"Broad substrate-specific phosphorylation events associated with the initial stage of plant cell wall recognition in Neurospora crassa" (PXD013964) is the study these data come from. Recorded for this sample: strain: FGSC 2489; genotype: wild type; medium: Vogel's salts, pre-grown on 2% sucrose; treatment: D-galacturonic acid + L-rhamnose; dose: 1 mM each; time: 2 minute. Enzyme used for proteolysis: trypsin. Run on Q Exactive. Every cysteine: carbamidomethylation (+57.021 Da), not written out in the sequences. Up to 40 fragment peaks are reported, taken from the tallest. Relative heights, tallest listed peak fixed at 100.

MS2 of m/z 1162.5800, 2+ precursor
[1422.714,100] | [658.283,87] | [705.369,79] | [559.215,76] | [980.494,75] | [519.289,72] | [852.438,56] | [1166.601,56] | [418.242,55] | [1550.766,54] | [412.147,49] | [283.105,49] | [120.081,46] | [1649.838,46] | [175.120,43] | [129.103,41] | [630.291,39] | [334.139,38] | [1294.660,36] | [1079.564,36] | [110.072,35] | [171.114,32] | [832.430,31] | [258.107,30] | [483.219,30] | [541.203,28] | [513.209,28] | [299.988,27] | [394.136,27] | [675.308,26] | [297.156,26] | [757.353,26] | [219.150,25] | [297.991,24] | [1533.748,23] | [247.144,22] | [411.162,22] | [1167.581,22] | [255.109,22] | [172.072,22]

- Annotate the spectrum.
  [(120.081, "F immonium"), (172.072, "b2"), (175.120, "y1"), (219.150, "internal FV-CO"), (247.144, "internal FV"), (258.107, "internal AGE"), (283.105, "b4-NH3"), (334.139, "internal GEF"), (411.162, "b5-H2O"), (412.147, "b5-NH3"), (418.242, "y4"), (519.289, "y5"), (559.215, "b6-NH3"), (658.283, "b7-NH3"), (675.308, "b7"), (705.369, "y6"), (757.353, "b8-NH3"), (852.438, "y7"), (980.494, "y8"), (1079.564, "y9"), (1166.601, "y10"), (1294.660, "y11"), (1422.714, "y13"), (1533.748, "y14-NH3"), (1550.766, "y14"), (1649.838, "y15")]

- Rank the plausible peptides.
  GNAGEFVVQGAQSVQFWTGSVR (confidence 0.99)

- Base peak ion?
  Ion: y13. m/z: 1422.714. Corresponds to the last 13 residues (GAQSVQFWTGSVR), charge 1+.